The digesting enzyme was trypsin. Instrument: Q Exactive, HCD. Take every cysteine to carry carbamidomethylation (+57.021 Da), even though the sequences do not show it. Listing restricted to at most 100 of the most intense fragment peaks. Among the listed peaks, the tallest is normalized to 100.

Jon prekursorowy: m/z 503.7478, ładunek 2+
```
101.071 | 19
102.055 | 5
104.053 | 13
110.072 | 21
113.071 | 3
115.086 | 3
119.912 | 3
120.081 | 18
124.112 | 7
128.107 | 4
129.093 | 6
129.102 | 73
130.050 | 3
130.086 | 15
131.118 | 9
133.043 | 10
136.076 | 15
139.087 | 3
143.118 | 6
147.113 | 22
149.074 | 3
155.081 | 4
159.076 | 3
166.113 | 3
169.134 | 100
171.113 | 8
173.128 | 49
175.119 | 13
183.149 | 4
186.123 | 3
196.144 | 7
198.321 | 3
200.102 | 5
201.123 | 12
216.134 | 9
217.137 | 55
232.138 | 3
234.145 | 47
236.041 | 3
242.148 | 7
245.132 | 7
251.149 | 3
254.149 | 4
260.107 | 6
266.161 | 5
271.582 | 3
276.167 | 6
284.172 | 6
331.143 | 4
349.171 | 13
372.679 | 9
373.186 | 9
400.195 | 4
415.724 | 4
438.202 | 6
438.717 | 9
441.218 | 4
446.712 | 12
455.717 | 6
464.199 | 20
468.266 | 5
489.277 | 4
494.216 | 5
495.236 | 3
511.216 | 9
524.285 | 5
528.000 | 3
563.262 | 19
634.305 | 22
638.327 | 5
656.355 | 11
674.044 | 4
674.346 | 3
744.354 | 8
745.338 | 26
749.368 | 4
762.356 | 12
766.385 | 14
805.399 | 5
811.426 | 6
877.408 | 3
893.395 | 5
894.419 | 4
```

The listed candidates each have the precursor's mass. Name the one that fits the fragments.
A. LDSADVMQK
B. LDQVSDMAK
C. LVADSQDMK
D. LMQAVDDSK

Answer: D
Compare the matched b and y ions: 2 for A, 2 for B, 2 for C and 10 for D.

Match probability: 99%
Peak annotations:
y1-H2O	129.102
a2	217.137
y2	234.145
y7-NH3	745.338
y6	634.305
y1	147.113
y4	464.199
imm Q	101.071
y5	563.262
y1-NH3	130.086
y3	349.171
imm M	104.053
y7	762.356
b3	373.186
y2-H2O	216.134
y7-H2O²⁺	372.679
y7-H2O	744.354
b2	245.132
y8-H2O²⁺	438.202
y8	893.395
MQA internal	331.143
parent-NH3²⁺	495.236